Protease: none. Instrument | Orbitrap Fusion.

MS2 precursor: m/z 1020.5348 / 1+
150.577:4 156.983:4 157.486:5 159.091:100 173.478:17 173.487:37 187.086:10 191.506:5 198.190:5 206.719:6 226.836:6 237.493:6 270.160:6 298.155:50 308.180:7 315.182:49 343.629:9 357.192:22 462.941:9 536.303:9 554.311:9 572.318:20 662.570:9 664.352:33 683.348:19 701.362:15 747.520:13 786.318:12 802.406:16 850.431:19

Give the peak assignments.
664.352 -> y6; 850.431 -> y7; 357.192 -> b3; 572.318 -> b5; 701.362 -> b6; 802.406 -> b7; 554.311 -> b5-H2O; 683.348 -> b6-H2O; 315.182 -> internal-WK; 159.091 -> imm W

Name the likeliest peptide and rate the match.
* GLWKSETTV (99%)

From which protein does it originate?
Adhesion G protein-coupled receptor A2 (ADGRA2, Q96PE1), residues 1330 to 1338.

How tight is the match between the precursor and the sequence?
The theoretical value, m/z 1020.5360, yields a relative error of -1.2 ppm.